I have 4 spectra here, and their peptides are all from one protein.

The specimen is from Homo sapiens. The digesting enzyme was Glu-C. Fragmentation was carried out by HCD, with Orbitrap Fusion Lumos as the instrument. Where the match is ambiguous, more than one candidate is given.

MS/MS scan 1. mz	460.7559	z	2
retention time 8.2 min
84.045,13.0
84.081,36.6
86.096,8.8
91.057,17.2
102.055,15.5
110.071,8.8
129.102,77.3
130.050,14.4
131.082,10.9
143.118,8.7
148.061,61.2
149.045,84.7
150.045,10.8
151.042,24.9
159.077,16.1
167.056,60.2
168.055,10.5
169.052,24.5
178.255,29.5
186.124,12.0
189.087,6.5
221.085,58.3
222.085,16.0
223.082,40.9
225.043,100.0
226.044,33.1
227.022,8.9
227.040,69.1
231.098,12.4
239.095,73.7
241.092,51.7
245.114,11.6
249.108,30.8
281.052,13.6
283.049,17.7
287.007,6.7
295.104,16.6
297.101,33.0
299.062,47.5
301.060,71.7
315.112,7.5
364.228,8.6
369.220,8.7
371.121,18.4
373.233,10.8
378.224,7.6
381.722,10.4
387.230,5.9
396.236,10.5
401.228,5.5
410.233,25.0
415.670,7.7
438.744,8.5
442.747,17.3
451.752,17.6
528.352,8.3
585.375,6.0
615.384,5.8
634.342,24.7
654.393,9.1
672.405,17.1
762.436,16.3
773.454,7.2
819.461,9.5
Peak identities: y(1) 148.06, y(2) 249.11, y(6) 634.34, y(7) 762.44, y(7)^2 381.72, y(8) 819.46, y(8)^2 410.23, b(2) 159.08, b(5) 528.35, b(6) 585.38, b(7) 672.41, b(8) 773.45, b(8)^2 387.23, y(1)-H2O 130.05, y(2)-H2O 231.10, y(8)-H2O^2 401.23, b(7)-H2O 654.39, b(8)-H2O^2 378.22, a(2) 131.08, p-H2O^2 451.75, E-H2O immonium 84.05, K-NH3 immonium 84.08, L/I immonium 86.10, E immonium 102.06
Leading candidate: TGKKIGSTE, high, 99%

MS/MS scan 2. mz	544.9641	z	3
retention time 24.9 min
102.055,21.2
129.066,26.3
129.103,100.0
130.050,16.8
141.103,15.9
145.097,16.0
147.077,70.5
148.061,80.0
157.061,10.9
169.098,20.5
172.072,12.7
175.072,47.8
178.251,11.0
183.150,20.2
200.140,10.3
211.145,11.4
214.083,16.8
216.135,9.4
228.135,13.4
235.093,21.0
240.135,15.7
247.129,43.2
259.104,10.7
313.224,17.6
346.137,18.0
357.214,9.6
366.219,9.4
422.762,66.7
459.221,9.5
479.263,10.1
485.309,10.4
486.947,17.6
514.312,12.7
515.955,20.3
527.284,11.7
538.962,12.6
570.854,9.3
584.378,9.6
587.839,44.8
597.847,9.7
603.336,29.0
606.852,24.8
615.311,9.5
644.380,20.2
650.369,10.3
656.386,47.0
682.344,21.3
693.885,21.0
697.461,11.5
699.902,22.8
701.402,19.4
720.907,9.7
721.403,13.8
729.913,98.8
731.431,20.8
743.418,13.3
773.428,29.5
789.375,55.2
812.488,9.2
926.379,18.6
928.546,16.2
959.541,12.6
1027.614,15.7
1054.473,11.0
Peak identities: y(1) 148.06, y(2) 247.13, y(5) 603.34, y(6) 731.43, y(6)^2 366.22, y(7)^2 422.76, y(8) 959.54, y(10)^2 587.84, y(11)^2 644.38, y(12)^2 701.40, y(13)^2 729.91, y(13)^3 486.95, y(14)^2 773.43, y(14)^3 515.96, b(2) 175.07, b(4) 346.14, b(5) 459.22, b(8) 789.38, b(13)^2 693.89, b(14)^2 743.42, y(1)-H2O 130.05, y(6)-H2O^2 357.21, y(13)-H2O^2 720.91, y(13)-NH3^2 721.40, b(2)-H2O 157.06, b(3)-H2O 214.08, a(2) 147.08, p-H2O^3 538.96, GN internal 172.07, NI-CO internal 200.14, SK internal 216.14, NI internal 228.14, SGN internal 259.10, KDLK internal 485.31, E immonium 102.06
Leading candidate: SSGNISKDLKDKIVE, high, 99%

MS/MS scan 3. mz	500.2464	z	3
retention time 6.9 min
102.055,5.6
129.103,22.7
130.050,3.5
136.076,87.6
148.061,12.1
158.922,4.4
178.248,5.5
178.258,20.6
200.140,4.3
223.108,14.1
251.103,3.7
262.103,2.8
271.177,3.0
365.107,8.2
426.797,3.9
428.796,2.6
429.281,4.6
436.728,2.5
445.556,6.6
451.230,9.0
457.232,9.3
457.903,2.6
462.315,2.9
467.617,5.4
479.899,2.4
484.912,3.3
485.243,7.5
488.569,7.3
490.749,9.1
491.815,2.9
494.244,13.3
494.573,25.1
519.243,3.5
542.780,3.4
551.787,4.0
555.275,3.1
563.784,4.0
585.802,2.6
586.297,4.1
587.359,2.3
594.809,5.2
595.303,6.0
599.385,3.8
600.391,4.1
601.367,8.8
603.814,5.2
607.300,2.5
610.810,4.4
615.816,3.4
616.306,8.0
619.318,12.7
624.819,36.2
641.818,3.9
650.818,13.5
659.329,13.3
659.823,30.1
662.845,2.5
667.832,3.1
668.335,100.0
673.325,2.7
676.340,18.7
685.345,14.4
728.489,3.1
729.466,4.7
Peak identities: y(1) 148.06, y(2) 262.10, y(4) 519.24, y(10)^2 624.82, y(11)^2 668.34, b(2) 251.10, b(8)^2 490.75, b(9)^2 555.28, b(10)^2 619.32, b(11)^2 676.34, y(1)-H2O 130.05, y(10)-H2O^2 615.82, y(10)-NH3^2 616.31, y(11)-H2O^2 659.33, y(11)-NH3^2 659.82, b(10)-NH3^2 610.81, b(11)-NH3^2 667.83, a(2) 223.11, p-H2O^3 494.24, p-NH3^3 494.57, E immonium 102.06, Y immonium 136.08
Leading candidate: YSSSKRRDEKNE, high, 99%

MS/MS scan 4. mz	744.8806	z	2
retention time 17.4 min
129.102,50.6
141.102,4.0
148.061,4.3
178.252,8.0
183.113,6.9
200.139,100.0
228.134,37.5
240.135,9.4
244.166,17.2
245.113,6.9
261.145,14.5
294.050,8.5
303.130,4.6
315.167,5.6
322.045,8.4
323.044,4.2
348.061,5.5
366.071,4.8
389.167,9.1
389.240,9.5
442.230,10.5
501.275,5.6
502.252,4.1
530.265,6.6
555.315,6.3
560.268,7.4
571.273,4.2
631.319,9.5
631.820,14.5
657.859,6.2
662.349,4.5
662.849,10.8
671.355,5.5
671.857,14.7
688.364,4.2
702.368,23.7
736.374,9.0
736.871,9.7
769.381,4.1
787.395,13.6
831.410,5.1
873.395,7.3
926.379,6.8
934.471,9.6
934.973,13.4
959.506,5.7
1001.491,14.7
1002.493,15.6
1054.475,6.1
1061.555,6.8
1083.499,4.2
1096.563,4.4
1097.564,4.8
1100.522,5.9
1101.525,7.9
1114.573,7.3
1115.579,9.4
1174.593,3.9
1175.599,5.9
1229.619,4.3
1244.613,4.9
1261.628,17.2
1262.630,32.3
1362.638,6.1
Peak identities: y(1) 148.06, y(2) 261.15, y(3) 389.24, y(6) 702.37, y(7) 831.41, y(8) 959.51, y(10) 1174.59, y(11) 1261.63, y(11)^2 631.32, b(2) 228.13, b(3) 315.17, b(7) 787.40, b(10) 1100.52, b(12)^2 671.36, b(7)-H2O 769.38, b(10)-NH3 1083.50, b(12)-H2O^2 662.35, a(2) 200.14, p-NH3^2 736.37, SNT internal 303.13, KEPS internal 442.23, PSEKL internal 555.32, y(11)^2 isotope 631.82, p-NH3^2 isotope 736.87, b(10) isotope 1101.53
Leading candidate: NISNTKEPSEKLE, high, 99%

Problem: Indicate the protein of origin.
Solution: E3 ubiquitin-protein ligase RBBP6 (RBBP6, Q7Z6E9).